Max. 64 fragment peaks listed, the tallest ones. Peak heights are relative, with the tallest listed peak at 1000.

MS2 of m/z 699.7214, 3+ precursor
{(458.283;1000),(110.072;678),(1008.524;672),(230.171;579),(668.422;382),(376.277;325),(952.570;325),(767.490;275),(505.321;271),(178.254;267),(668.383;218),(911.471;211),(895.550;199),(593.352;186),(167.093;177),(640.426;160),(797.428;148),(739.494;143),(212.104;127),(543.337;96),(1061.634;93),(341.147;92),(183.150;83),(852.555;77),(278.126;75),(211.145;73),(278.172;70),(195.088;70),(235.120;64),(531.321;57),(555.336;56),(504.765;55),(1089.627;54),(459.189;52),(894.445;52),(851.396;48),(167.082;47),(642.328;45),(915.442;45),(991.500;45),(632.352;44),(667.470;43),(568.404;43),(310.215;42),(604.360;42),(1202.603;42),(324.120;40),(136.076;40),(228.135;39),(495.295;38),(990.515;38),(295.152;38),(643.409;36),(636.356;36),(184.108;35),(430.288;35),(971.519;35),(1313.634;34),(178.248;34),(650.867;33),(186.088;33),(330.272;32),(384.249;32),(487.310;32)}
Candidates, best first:
1. [+229.1629]-K[+100.0160]PLVQGHPNEYEK[+229.1629]: highly likely
Modified residues: a TMT 6/10/11-plex tag on the N-terminus, succinylation on K1 and a TMT 6/10/11-plex tag on K13; Chemical formula: C89[13C]8H151N21[15N]2O28; Calculated mass: 2096.1308 Da; Bonds covered: 12 of 12; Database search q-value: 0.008; From protein: 4-hydroxy-tetrahydrodipicolinate reductase (dapB, B8FQZ3); Position in protein: 180-192; Order not shown by the fragments: none
Ions assigned: 458.283: b1, 110.072: immonium H, 1008.524: y6, 230.171: tag ion, 668.422: b3, 376.277: y1, 952.570: b6, 767.490: b4, 505.321: y2, 668.383: y3, 911.471: y5, 895.550: b5, 167.093: int(GH-28), 640.426: a3, 797.428: y4, 739.494: a4, 212.104: int(PN), 1061.634: a7, 341.147: int(PNE), 183.150: int(PL-28), 211.145: int(PL), 278.172: b2^2, 195.088: int(GH), 235.120: int(HP), 555.336: b2, 504.765: y6^2, 1089.627: b7, 894.445: y5-17, 991.500: y6-17, 632.352: int(PLVQGH), 310.215: int(PLV), 1202.603: y8, 136.076: immonium Y, 228.135: int(VQ), 495.295: int(PLVQG), 990.515: y6-18, 184.108: int(PN-28), 430.288: a1, 1313.634: y9-17, 650.867: b9^2, 186.088: int(QG), 384.249: b4^2, 487.310: y2-18

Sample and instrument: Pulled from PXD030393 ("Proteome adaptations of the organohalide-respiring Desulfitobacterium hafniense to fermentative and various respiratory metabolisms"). This one is from Desulfitobacterium hafniense DCB-2. Sample conditions: strain: DCB-2; material: cells; extract: OFF-Gel peptide fraction; fraction: 03. Proteolysis: trypsin. Acquisition details: instrument Orbitrap Fusion Lumos, fragmentation HCD.